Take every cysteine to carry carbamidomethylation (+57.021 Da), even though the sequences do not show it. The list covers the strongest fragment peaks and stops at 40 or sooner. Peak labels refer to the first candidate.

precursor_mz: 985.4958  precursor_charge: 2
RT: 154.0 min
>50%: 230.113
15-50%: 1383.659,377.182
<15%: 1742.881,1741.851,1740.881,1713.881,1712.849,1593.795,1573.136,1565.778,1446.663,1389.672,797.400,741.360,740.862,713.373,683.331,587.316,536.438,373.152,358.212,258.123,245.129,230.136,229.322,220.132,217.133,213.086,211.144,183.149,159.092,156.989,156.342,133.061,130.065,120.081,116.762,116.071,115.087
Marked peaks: 133.061 -> y_1; 230.113 -> y_2; 377.182 -> y_3; 587.316 -> y_5; 1712.849 -> y_16; 258.123 -> b_2; 373.152 -> b_3; 713.373 -> b_6; 1383.659 -> b_13; 740.862 -> b_14²⁺; 1593.795 -> b_15; 797.400 -> b_15²⁺; 1740.881 -> b_16; 213.086 -> y_2-NH3; 683.331 -> b_13-H2O²⁺; 183.149 -> int. PI-CO; 211.144 -> int. PI; 217.133 -> int. FP-CO; 245.129 -> int. FP; 358.212 -> int. PIF; 120.081 -> imm(F); 159.092 -> imm(W); 741.360 -> b_14²⁺ iso1
Likeliest peptide: WADIARPGSVNTDPIFPN (prob. 90%)
Formula: C89H132N24O27; Error: +3.9 ppm; Bonds covered: 8 of 17; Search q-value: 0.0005; Residues the ladder does not order: W1-A2, I4-R6, P7-D13

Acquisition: Source species: Physcomitrium patens. The sample: material: protonema; treatment: low light; mixed genotypes: wild type background (plastid roGFP2 sensor line) and gr1 knockout. Digestion enzyme: trypsin. For these measurements the instrument was Q Exactive and fragmentation was done by HCD.